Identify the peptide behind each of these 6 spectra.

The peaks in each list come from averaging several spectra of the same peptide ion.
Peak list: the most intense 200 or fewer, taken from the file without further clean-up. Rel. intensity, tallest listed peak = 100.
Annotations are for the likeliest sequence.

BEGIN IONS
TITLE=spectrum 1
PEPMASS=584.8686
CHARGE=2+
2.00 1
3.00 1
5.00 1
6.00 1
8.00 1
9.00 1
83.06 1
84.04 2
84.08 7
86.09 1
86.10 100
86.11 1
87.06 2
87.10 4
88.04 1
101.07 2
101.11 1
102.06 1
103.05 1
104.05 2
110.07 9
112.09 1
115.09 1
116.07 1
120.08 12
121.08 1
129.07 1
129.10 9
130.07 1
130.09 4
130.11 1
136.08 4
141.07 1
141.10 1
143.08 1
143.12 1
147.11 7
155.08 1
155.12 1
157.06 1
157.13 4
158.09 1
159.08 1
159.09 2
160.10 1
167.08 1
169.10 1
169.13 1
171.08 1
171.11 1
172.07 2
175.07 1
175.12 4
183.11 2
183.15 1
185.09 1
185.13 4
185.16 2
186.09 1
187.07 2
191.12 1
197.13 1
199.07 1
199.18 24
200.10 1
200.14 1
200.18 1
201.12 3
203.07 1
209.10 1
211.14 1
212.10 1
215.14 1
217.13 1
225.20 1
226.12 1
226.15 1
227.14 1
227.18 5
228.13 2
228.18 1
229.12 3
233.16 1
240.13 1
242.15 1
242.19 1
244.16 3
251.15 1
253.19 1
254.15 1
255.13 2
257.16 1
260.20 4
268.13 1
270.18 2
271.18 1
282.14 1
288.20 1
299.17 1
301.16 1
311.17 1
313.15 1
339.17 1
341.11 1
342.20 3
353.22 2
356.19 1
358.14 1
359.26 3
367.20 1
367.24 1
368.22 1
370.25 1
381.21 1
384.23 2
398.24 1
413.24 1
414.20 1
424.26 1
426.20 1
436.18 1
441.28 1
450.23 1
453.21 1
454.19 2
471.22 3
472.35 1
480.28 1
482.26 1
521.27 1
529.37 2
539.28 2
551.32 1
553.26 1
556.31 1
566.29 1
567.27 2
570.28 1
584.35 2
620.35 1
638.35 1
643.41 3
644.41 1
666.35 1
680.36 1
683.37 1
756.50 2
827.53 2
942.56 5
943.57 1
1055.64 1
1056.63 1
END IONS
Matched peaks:
y1 +K	147.11
y2 +L	260.20
y3 +V	359.26
y4 +L	472.35
y5 +G	529.37
y6 +N	643.41
y7 +L	756.50
y8 +A	827.53
y9 +D	942.56
y10 +L	1055.64
b2 +IL	227.18
b3 +D	342.20
b4 +A	413.24
y1-H2O	129.10
y1-NH3	130.09
y2-H2O	242.19
b7-NH3	680.36
a2	199.18
int. GL-CO	143.12
int. AL-CO	157.13
int. DA-CO	159.08
int. GL	171.11
int. NG	172.07
int. AL	185.13
int. DA	187.07
int. LN-CO	200.14
int. LD-CO	201.12
int. LN	228.13
int. LD	229.12
int. GLV	270.18
int. ALN	299.17
int. ALNG	356.19
int. NGLV	384.23
int. LNGL	398.24
int. DALN	414.20
imm. K-NH3	84.08
imm. L/I	86.10
imm. N	87.06
imm. D	88.04
imm. K	101.11
imm. L/I iso1	87.10
y1-H2O iso1	130.11
a2 iso1	200.18
b2 iso1	228.18
y6 iso1	644.41
y9 iso1	943.57
y10 iso1	1056.63
Best candidate: ILDALNGLVLK
Confidence: 0.99
Could also be: none in contention
Modifications: none
Calculated monoisotopic mass: 1167.7227 Da
Bond coverage: 10 of 10

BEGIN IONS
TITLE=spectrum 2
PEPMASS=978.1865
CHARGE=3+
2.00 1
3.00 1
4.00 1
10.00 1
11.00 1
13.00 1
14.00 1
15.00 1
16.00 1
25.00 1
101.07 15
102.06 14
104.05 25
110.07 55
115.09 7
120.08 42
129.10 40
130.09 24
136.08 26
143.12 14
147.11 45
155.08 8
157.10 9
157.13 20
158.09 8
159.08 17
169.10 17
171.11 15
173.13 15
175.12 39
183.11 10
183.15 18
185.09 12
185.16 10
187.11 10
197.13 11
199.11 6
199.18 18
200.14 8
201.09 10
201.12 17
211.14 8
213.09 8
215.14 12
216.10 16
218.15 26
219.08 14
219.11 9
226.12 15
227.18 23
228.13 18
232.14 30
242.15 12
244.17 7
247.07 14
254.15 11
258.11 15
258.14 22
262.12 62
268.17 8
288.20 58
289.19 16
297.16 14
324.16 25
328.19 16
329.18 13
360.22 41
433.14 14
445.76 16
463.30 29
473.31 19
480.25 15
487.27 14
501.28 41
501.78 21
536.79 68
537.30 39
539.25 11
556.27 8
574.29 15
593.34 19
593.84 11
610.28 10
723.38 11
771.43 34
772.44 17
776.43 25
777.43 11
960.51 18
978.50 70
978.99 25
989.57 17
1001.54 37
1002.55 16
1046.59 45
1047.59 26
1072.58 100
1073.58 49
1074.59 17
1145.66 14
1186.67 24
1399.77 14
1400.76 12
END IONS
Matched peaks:
y1 +K	147.11
y2 +A	218.15
y3 +A	289.19
y4 +A	360.22
y5 +I	473.31
y10	989.57
y11 +G	1046.59
y12 +V	1145.66
b2 +IL	227.18
b4 +VH	463.30
b7 +PES	776.43
b9 +PQ	1001.54
b9++	501.28
b10 +A	1072.58
b10++	536.79
b11++ +I	593.34
b13 +VD	1399.77
y1-H2O	129.10
y1-NH3	130.09
y2-H2O	200.14
y2-NH3	201.12
a2	199.18
int. AV-CO	143.12
int. VG	157.10
int. AV	171.11
int. SP	185.09
int. SQ	216.10
int. DM-CO	219.08
int. PQ	226.12
int. AVG	228.13
int. QL	242.15
int. DM	247.07
int. ADA	258.11
int. PQA	297.16
int. IVD	328.19
int. SQL	329.18
int. DMAD	433.14
int. PESPQ	539.25
int. PESPQA	610.28
imm. Q	101.07
imm. E	102.06
imm. M	104.05
imm. H	110.07
b9++ iso1	501.78
b10++ iso1	537.30
b11++ iso1	593.84
b7 iso1	777.43
b9 iso1	1002.55
y11 iso1	1047.59
b10 iso1	1073.58
b10 iso2	1074.59
b13 iso1	1400.76
Best candidate: ILVHPESPQAIVDMADAVGSTSQLIAAAK
Confidence: 0.99
Could also be: none in contention
Modifications: none
Calculated monoisotopic mass: 2931.5376 Da
Bond coverage: 15 of 28
Protein's organism: Escherichia coli

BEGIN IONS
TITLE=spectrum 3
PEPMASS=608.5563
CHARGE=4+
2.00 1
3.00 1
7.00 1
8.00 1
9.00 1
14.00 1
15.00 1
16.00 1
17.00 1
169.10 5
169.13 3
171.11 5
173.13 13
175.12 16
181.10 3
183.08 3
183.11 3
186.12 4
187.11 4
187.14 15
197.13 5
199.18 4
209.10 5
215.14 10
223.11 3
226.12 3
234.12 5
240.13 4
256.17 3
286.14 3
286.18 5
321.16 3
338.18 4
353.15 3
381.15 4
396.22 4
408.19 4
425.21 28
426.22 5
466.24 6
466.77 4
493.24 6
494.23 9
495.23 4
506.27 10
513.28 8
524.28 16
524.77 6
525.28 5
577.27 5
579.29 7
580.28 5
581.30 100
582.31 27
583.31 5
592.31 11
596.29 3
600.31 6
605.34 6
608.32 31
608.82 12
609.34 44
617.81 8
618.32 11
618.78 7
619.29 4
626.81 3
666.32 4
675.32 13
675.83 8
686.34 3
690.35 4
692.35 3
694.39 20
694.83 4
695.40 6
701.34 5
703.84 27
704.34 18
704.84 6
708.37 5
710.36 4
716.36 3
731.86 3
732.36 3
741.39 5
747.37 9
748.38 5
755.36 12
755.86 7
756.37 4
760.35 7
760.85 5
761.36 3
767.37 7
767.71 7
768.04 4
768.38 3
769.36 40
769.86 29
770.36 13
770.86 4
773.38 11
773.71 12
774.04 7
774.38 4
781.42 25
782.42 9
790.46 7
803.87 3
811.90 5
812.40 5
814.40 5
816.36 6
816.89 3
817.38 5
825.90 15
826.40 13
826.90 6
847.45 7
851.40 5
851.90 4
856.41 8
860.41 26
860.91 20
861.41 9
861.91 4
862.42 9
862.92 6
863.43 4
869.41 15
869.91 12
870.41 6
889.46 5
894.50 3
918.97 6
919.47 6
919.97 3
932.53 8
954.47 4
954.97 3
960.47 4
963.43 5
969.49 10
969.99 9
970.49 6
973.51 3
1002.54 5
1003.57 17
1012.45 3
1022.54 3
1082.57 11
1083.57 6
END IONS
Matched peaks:
y1 +R	175.12
y2 +Y	338.18
y3 +S	425.21
y4 +V	524.28
y5 +G	581.30
y6 +L	694.39
y7 +S	781.42
y8 +L	894.50
y9++ +M	513.28
y10 +G	1082.57
y16++	862.42
y17++ +I	918.97
y18++ +T	969.49
y19+++ +H	692.35
y22+++ +GDA	773.38
y22++++	580.28
b2 +IG	171.11
b3 +D	286.14
b5 +AH	494.23
b7 +TI	708.37
b10 +GTR	1022.54
b12++ +PD	617.81
b13++ +N[Deamidated]	675.32
b14++ +G	703.84
b15++ +M	769.36
b16++ +L	825.90
b17++ +S	869.41
b19++ +LG	954.47
y2-NH3	321.16
y3-NH3	408.19
y4-H2O	506.27
b6-H2O	577.27
b7-H2O	690.35
b8-H2O	747.37
b13-H2O++	666.32
b14-H2O++	694.83
b15-H2O++	760.35
b16-H2O++	816.89
b16-NH3++	817.38
b17-H2O++	860.41
a5	466.24
int. VS-H2O	169.10
int. VS	187.11
int. TI-CO	187.14
int. TI-H2O	197.13
int. AH	209.10
int. TI	215.14
int. GDAH	381.15
y3 iso1	426.22
b5 iso1	495.23
y4 iso1	525.28
y5 iso1	582.31
y5 iso2	583.31
b12++ iso1	618.32
b13++ iso1	675.83
y6 iso1	695.40
b14++ iso1	704.34
b14++ iso2	704.84
b8-H2O iso1	748.38
b15-H2O++ iso1	760.85
b15-H2O++ iso2	761.36
b15++ iso1	769.86
b15++ iso2	770.36
b15++ iso3	770.86
y22+++ iso1	773.71
y22+++ iso2	774.04
y22+++ iso3	774.38
y7 iso1	782.42
b16++ iso1	826.40
b16++ iso2	826.90
b17-H2O++ iso1	860.91
b17-H2O++ iso2	861.41
b17-H2O++ iso3	861.91
y16++ iso1	862.92
y16++ iso2	863.43
b17++ iso1	869.91
b17++ iso2	870.41
y17++ iso1	919.47
y17++ iso2	919.97
b19++ iso1	954.97
y18++ iso1	969.99
y18++ iso2	970.49
y10 iso1	1083.57
Best candidate: IGDAHTIGTRPDN[Deamidated]GMLSLGVSYR
Confidence: 0.99
Could also be: none in contention
Modifications: deamidation on N13
Calculated monoisotopic mass: 2430.1962 Da
Bond coverage: 19 of 22
Protein's organism: Escherichia coli

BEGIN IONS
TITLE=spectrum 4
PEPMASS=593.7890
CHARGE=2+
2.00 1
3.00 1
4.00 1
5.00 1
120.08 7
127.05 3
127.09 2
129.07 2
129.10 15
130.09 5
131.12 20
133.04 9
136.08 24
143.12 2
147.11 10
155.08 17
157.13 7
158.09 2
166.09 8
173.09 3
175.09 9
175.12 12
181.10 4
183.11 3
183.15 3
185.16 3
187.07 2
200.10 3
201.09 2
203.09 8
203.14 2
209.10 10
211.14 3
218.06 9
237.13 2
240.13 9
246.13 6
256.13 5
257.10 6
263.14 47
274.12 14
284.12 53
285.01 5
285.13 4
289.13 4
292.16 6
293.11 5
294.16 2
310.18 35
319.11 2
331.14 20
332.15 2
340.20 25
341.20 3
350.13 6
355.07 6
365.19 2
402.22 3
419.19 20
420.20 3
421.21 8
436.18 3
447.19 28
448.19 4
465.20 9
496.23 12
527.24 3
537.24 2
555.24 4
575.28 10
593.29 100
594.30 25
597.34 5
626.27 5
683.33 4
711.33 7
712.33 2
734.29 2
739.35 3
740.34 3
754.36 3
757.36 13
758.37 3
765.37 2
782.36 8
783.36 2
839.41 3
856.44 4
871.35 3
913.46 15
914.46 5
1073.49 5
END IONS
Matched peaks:
y2 +AL	203.14
y3 +H	340.20
y6 +TGV	597.34
y7 +C[Carbamidomethyl]	757.36
y8 +V	856.44
y9 +G	913.46
y10 +C[Carbamidomethyl]	1073.49
y10++	537.24
b2 +IC[Carbamidomethyl]	274.12
b3 +G	331.14
y7-H2O	739.35
a2	246.13
imm. C(cam)	133.04
b3 iso1	332.15
y3 iso1	341.20
y7 iso1	758.37
y9 iso1	914.46
Best candidate: IC[Carbamidomethyl]GVC[Carbamidomethyl]TGVHAL
Confidence: 0.99
Could also be: none in contention
Modifications: carbamidomethylation on C2 and carbamidomethylation on C5
Calculated monoisotopic mass: 1185.5634 Da
Bond coverage: 7 of 10
Protein's organism: Escherichia coli

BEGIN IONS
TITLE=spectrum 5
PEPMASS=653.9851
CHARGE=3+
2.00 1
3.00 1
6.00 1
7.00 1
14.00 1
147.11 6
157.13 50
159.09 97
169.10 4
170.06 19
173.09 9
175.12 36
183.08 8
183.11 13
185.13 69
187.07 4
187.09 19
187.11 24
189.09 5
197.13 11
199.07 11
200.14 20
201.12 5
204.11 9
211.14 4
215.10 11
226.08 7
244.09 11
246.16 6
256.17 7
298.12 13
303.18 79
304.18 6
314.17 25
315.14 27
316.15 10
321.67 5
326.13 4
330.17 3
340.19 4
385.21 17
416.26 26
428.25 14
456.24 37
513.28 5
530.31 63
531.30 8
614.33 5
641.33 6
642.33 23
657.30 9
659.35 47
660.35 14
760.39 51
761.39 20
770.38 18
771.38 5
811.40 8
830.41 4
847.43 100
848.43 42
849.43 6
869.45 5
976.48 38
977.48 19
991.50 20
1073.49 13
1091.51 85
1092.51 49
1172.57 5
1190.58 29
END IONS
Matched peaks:
y1 +R	175.12
y2 +A	246.16
y3 +G	303.18
y4 +I	416.26
y5 +N	530.31
y6 +E	659.35
y7 +T	760.39
y8 +S	847.43
y9 +E	976.48
y10 +N[Deamidated]	1091.51
y11 +V	1190.58
b2 +IA	185.13
b3 +E	314.17
b4 +A	385.21
b5 +A	456.24
b6 +W	642.33
b7 +Q	770.38
b8 +V	869.45
y5-NH3	513.28
y6-H2O	641.33
y6-NH3++	321.67
y8-NH3	830.41
y10-H2O	1073.49
y11-H2O	1172.57
a2	157.13
a5	428.25
a6	614.33
int. VN[Deamidated]-CO	187.11
int. ST	189.09
int. VN[Deamidated]	215.10
int. EN-H2O	226.08
int. EN	244.09
int. WQ	315.14
imm. W	159.09
y3 iso1	304.18
int. WQ iso1	316.15
y5 iso1	531.30
y6 iso1	660.35
y7 iso1	761.39
b7 iso1	771.38
y8 iso1	848.43
y8 iso2	849.43
y9 iso1	977.48
y10 iso1	1092.51
Best candidate: IAEAAWQVN[Deamidated]ESTENIGAR
Confidence: 0.99
Could also be: none in contention
Modifications: deamidation on N9
Calculated monoisotopic mass: 1958.9334 Da
Bond coverage: 16 of 17
Protein's organism: Escherichia coli

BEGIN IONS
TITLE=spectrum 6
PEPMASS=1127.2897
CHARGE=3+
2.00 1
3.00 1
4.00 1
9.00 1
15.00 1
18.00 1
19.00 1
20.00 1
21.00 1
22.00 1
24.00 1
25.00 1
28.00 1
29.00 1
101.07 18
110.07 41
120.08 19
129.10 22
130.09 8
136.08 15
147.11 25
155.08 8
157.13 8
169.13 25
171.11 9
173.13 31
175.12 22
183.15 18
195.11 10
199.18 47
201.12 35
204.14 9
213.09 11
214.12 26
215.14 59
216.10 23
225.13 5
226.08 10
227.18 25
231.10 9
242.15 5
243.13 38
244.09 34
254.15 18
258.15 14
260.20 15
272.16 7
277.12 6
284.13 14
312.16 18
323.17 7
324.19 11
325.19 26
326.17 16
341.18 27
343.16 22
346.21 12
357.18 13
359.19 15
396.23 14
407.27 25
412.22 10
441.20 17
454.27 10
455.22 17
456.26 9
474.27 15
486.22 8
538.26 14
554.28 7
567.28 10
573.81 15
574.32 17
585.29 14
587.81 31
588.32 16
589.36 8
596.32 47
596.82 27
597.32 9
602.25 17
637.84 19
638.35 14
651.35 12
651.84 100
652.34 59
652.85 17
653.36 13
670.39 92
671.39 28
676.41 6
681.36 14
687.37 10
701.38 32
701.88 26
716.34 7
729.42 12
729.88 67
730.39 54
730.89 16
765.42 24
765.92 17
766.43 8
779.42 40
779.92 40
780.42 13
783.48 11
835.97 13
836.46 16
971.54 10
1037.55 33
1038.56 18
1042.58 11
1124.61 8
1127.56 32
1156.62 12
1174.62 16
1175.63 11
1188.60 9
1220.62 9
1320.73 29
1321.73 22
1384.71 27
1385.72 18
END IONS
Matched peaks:
y1 +K	147.11
y3 +AQ	346.21
y4 +Q	474.27
y6 +PV	670.39
y7 +L	783.48
y10 +EEM[Oxidation]	1188.60
y12 +PV	1384.71
b2 +IL	227.18
y1-H2O	129.10
y1-NH3	130.09
y2-NH3	258.15
y4-H2O	456.26
y6-NH3	653.36
y10-CH4SO	1124.61
y12-CH4SO	1320.73
a2	199.18
imm. Q	101.07
imm. H	110.07
y6 iso1	671.39
y12-CH4SO iso1	1321.73
y12 iso1	1385.72
Best candidate: ILPPLVSSIVEDHQVGVIVPVEEM[Oxidation]LPVQAQK
Confidence: 0.90
Could also be: none in contention
Modifications: oxidation on M24
Calculated monoisotopic mass: 3378.8473 Da
Bond coverage: 8 of 30
Protein's organism: Escherichia coli

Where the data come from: Sample species: Escherichia coli. Fragmentation method: HCD.